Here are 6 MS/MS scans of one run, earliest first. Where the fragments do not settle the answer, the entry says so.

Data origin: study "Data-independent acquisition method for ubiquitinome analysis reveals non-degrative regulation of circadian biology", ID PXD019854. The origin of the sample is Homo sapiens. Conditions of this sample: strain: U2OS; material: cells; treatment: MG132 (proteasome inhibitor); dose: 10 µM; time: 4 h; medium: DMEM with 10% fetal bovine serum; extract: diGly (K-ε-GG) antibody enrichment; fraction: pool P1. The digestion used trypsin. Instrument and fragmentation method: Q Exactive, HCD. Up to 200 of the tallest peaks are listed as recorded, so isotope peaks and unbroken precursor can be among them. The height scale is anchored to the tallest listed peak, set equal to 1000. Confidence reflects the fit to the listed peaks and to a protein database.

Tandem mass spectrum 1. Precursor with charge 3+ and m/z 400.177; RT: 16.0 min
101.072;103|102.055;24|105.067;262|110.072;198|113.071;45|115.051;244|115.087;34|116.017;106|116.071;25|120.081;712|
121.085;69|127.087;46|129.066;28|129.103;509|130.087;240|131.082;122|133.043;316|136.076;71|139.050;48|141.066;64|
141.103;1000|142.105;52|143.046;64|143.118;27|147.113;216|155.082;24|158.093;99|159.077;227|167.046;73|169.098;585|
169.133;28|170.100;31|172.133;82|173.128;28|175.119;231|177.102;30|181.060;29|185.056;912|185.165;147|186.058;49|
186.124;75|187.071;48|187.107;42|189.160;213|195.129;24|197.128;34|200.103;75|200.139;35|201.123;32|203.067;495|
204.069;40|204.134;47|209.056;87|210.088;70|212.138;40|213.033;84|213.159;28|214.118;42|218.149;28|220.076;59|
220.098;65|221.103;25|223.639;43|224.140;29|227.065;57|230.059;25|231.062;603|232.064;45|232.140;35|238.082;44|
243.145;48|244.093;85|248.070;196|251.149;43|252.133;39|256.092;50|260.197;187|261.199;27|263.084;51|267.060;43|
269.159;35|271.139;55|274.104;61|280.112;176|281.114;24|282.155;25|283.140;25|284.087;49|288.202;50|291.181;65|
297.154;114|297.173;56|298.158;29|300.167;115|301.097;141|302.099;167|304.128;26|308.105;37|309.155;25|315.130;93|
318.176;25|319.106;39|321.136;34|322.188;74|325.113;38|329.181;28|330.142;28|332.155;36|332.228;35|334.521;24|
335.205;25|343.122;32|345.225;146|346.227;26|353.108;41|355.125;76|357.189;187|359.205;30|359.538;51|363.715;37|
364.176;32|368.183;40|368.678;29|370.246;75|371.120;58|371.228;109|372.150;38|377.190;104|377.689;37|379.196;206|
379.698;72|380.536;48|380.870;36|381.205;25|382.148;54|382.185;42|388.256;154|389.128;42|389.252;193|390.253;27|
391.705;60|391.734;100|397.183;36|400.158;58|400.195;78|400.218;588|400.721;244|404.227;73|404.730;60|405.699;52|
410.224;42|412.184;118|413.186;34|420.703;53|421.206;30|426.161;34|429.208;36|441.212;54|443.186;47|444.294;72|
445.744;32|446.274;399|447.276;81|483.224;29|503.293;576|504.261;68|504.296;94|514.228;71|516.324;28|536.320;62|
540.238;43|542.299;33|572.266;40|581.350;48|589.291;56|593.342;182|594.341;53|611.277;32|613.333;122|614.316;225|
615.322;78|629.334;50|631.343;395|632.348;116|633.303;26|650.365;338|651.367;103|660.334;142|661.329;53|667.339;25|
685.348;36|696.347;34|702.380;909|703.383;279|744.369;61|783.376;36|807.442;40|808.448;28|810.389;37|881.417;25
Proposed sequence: DDASC(cam)FGGK(gg)K (confidence 99%)
Organism: Homo sapiens
Peak identities:
- immonium F, 120.081
- immonium F M+1, 121.085
- y1-18, 129.103
- y1-17, 130.087
- immonium C(cam), 133.043
- y1, 147.113
- y2(2+), 195.129
- a2, 203.067
- a2 M+1, 204.069
- y3(2+), 223.639
- b2, 231.062
- b2 M+1, 232.064
- a3, 274.104
- b3-18, 284.087
- internal ASC(cam)-18, 301.097
- b3, 302.099
- internal ASC(cam), 319.106
- internal GGK(gg), 357.189
- b4-18, 371.120
- b4, 389.128
- y2, 389.252
- y2 M+1, 390.253
- y6-17(2+), 397.183
- y6(2+), 405.699
- y3, 446.274
- y3 M+1, 447.276
- y4, 503.293
- internal FGGK(gg), 504.261
- y4 M+1, 504.296
- y5, 650.365
- y5 M+1, 651.367
- y6, 810.389

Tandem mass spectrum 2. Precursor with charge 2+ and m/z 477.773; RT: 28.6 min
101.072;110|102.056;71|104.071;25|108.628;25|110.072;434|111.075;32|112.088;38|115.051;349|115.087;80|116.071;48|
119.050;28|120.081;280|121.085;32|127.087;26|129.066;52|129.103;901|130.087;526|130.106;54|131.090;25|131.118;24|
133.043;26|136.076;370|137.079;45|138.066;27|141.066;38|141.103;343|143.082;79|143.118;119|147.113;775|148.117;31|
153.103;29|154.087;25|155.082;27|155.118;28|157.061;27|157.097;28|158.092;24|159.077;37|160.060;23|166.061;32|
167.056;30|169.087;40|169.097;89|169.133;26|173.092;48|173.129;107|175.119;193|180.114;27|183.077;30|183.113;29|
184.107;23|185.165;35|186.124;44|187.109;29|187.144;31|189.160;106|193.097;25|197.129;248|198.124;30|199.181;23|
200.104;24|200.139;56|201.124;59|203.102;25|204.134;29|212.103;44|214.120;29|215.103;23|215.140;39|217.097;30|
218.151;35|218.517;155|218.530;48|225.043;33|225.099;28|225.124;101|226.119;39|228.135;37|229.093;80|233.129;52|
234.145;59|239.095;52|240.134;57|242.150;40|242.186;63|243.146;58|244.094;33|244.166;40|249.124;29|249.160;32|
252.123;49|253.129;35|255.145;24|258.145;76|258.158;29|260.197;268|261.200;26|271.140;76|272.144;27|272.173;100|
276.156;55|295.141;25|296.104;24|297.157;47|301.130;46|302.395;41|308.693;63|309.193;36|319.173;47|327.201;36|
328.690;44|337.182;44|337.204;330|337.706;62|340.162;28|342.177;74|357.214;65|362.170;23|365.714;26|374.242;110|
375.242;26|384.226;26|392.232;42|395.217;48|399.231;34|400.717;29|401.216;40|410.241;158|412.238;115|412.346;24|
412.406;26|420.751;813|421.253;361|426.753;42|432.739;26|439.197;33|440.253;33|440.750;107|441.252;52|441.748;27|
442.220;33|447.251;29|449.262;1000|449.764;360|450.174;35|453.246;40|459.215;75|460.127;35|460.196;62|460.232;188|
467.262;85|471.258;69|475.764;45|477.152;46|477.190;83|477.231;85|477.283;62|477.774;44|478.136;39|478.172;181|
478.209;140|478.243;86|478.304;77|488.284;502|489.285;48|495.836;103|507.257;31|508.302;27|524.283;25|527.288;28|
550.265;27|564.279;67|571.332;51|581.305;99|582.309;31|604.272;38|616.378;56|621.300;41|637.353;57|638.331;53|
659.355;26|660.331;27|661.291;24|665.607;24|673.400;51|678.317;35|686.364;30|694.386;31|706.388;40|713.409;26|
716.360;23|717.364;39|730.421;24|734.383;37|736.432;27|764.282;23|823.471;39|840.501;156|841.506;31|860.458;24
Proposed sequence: (pyro)-QLK(gg)NNLK (confidence 80%)
Peak identities:
- immonium Q, 101.072
- y1-18, 129.103
- y1-17, 130.087
- y1-18 M+1, 130.106
- y1-17 M+1, 131.090
- y1, 147.113
- y1 M+1, 148.117
- a2, 197.129
- b2, 225.124
- y2-18, 242.186
- y2, 260.197
- y2 M+1, 261.200
- internal NNL, 342.177
- y3-17, 357.214
- y5(2+), 365.714
- y3, 374.242
- y3 M+1, 375.242
- b3, 467.262
- y4-17, 471.258
- prec(2+), 477.774
- y4, 488.284
- y4 M+1, 489.285
- b4-17, 564.279
- b4, 581.305
- b4 M+1, 582.309
- b5-17, 678.317
- y5, 730.421

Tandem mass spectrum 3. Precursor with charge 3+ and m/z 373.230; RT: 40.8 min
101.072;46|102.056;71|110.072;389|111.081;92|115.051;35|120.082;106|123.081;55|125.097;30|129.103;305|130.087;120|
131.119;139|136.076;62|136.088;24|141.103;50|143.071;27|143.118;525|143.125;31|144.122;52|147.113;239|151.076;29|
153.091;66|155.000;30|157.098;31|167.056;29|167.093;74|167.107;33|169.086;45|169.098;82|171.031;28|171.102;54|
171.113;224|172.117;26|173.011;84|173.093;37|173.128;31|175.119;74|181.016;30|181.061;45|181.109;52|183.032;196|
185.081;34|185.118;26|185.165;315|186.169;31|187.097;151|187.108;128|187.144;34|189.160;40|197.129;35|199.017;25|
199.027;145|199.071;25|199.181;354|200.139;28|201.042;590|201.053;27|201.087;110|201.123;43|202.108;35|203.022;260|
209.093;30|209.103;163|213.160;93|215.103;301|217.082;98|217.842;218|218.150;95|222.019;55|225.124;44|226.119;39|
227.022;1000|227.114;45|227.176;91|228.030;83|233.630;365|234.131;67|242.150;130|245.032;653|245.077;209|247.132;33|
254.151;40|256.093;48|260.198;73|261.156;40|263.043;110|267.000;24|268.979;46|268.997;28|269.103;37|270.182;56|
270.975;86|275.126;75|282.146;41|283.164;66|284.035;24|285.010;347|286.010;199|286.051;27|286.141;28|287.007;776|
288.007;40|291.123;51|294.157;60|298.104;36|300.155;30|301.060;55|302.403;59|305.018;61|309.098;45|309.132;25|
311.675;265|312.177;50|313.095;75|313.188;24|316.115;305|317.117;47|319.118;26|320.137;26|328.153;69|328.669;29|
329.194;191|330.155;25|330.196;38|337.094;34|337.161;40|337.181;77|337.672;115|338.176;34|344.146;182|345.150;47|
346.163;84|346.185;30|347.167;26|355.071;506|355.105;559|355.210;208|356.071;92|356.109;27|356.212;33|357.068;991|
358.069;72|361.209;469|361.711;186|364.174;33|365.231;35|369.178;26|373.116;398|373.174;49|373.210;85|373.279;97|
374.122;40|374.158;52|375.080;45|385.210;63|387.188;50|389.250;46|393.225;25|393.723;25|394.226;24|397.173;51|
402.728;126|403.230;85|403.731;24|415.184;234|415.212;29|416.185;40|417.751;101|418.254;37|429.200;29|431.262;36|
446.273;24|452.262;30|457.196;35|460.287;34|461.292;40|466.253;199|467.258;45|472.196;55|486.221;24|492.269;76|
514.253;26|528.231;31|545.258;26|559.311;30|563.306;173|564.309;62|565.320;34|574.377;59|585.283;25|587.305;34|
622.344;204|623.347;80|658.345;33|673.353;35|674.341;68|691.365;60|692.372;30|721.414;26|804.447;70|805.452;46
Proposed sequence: none found
Seems to contain ions of: VDEAVAVLQAHHAK (4+), giving y1 147.113, b2 215.103, y2 218.150, b3 344.146, y3 355.210, b4 415.184, y4 492.269, b5 514.253, y5 563.306, y6 691.365, y7 804.447

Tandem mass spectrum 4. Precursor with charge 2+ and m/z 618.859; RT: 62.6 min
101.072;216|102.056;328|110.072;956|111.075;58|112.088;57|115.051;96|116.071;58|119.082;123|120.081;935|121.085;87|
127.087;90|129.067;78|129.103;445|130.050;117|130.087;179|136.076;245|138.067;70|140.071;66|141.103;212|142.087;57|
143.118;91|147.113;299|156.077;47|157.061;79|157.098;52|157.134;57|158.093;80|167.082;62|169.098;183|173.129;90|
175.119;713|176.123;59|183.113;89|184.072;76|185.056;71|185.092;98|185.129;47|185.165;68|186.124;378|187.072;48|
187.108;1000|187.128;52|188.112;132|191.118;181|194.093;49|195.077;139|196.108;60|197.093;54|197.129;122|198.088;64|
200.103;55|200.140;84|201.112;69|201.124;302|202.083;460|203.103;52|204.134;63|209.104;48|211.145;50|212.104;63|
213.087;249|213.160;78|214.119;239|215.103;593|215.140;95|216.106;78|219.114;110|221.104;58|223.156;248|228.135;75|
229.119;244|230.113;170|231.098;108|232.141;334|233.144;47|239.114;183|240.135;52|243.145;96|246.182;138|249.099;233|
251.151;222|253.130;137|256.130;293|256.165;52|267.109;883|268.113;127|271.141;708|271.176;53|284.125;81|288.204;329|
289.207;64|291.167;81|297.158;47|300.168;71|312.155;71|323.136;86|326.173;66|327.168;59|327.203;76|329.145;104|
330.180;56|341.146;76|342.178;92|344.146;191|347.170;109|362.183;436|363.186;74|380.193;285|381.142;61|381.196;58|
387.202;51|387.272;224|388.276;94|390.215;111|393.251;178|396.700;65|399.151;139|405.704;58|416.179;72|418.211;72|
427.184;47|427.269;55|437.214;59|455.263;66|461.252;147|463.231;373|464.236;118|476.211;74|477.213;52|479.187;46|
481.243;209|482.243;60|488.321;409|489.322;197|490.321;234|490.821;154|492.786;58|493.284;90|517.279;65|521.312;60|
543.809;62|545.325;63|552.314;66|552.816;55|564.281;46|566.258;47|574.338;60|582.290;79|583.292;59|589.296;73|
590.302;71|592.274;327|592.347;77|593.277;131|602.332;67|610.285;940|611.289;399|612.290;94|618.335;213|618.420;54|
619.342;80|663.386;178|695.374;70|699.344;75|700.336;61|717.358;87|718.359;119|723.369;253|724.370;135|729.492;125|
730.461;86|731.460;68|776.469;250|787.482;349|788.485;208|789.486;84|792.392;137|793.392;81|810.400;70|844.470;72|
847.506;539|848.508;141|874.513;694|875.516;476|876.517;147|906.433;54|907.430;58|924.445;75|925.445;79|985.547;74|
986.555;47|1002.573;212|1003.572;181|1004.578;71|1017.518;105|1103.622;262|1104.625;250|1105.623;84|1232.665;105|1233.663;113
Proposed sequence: FK(gg)ALAAQFVK (confidence 90%)
Organism: Homo sapiens
Peak identities:
- immonium Q, 101.072
- immonium F, 120.081
- immonium F M+1, 121.085
- y1-18, 129.103
- y1-17, 130.087
- y1, 147.113
- y2, 246.182
- b2, 390.215
- y3, 393.251
- b3, 461.252
- y4, 521.312
- y9(2+), 545.325
- b4, 574.338
- y5, 592.347
- y6, 663.386
- y7, 776.469
- b7, 844.470
- y8, 847.506
- y8 M+1, 848.508

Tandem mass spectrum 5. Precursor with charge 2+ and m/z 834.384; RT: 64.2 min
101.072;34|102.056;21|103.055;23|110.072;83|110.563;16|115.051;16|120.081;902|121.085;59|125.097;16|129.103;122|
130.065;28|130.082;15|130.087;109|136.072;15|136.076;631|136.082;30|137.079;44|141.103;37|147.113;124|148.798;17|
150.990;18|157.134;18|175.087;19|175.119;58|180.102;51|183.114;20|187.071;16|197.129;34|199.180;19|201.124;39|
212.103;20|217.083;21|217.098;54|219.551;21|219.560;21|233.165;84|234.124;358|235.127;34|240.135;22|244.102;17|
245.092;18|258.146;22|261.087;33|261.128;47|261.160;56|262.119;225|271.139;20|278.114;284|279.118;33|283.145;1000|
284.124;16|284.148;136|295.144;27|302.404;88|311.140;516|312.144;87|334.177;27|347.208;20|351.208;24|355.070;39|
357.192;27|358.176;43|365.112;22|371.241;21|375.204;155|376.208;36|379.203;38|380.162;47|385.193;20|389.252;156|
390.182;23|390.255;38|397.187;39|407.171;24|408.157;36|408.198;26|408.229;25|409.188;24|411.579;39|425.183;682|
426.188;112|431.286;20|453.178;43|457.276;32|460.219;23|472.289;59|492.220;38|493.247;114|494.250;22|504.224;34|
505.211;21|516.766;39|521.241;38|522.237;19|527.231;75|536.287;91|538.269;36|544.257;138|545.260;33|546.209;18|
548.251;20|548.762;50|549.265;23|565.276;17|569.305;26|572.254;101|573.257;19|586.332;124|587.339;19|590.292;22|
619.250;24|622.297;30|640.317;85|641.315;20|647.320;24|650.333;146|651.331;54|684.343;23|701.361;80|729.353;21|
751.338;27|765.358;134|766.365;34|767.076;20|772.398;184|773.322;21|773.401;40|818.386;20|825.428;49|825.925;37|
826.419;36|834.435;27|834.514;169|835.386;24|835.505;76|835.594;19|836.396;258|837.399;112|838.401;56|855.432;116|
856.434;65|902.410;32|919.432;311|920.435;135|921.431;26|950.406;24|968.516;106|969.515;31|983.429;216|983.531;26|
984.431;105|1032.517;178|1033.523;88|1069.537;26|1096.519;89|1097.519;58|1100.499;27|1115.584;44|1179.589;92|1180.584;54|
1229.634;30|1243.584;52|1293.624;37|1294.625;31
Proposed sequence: FYNFLM(ox)ADNM(ox)K(gg)K (confidence 99%)
Organism: Homo sapiens
Peak identities:
- immonium F, 120.081
- immonium F M+1, 121.085
- y1-18, 129.103
- y1-17, 130.087
- immonium Y, 136.076
- immonium Y M+1, 137.079
- y1, 147.113
- internal AD, 187.071
- internal FL-28, 233.165
- internal NF-28, 234.124
- internal NF-28 M+1, 235.127
- internal LM(ox), 261.128
- internal FL, 261.160
- internal NF, 262.119
- internal YN, 278.114
- internal YN M+1, 279.118
- a2, 283.145
- a2 M+1, 284.148
- b2, 311.140
- b2 M+1, 312.144
- y2-18, 371.241
- internal NFL, 375.204
- internal NFL M+1, 376.208
- y2, 389.252
- internal M(ox)K(gg), 390.182
- y2 M+1, 390.255
- a3, 397.187
- b3-18, 407.171
- b3-17, 408.157
- internal FLM(ox), 408.198
- b3, 425.183
- b3 M+1, 426.188
- y7-64(2+), 460.219
- y3-64, 472.289
- y7(2+), 492.220
- internal NM(ox)K(gg), 504.224
- y8-64(2+), 516.766
- internal NFLM(ox), 522.237
- y3, 536.287
- internal YNFL, 538.269
- a4, 544.257
- a4 M+1, 545.260
- y8(2+), 548.762
- y8(2+) M+1, 549.265
- b4, 572.254
- b4 M+1, 573.257
- y4-64, 586.332
- y4-64 M+1, 587.339
- y9-64(2+), 590.292
- internal DNM(ox)K(gg), 619.250
- y9(2+), 622.297
- y4, 650.333
- y4 M+1, 651.331
- y5-64, 701.361
- y5, 765.358
- y5 M+1, 766.365
- y6-64, 772.398
- y6-64 M+1, 773.401
- y6-18, 818.386
- y6, 836.396
- y6 M+1, 837.399
- y6 M+2, 838.401
- y7-64, 919.432
- y7-64 M+1, 920.435
- y7-64 M+2, 921.431
- y7, 983.429
- y7 M+1, 984.431
- y8-64, 1032.517
- y8-64 M+1, 1033.523
- y8, 1096.519
- y8 M+1, 1097.519
- y9-64, 1179.589
- y9-64 M+1, 1180.584
- y9, 1243.584
- y10-64, 1293.624
- y10-64 M+1, 1294.625

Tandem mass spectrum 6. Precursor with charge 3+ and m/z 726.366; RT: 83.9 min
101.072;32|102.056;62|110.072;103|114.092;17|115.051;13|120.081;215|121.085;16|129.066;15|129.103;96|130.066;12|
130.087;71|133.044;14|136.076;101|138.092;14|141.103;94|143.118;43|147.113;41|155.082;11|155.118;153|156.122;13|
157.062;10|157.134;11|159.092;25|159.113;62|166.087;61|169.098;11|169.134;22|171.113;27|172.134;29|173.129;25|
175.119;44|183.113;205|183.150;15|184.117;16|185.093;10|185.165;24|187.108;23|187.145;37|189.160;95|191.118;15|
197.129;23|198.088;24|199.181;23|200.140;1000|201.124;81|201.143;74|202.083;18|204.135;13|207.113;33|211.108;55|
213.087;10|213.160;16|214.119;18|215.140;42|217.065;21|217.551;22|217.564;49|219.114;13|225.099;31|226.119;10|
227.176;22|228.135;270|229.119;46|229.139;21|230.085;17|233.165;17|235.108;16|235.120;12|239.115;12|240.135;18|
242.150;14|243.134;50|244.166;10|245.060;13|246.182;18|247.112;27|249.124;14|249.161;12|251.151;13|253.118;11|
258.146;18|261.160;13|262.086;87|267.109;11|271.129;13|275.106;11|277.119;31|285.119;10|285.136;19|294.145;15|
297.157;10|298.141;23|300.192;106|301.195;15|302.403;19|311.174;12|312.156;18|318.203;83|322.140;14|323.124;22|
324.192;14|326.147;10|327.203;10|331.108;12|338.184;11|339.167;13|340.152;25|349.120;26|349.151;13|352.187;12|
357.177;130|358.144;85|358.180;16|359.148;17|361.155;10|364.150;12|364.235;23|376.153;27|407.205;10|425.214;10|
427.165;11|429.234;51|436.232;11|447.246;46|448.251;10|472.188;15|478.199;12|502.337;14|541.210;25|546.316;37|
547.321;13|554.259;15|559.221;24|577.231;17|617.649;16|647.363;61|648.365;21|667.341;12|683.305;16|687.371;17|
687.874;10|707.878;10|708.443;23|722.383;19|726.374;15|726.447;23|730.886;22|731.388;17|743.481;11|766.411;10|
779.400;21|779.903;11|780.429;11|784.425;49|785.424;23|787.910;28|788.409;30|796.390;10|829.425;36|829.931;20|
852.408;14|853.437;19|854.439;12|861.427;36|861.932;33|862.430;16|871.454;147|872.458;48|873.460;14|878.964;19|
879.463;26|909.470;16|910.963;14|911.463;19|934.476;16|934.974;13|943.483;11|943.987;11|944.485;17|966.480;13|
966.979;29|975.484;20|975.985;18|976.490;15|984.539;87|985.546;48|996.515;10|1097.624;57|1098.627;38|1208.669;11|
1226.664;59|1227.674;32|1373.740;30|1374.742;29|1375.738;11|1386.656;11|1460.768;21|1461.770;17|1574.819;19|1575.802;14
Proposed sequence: no peptide assigned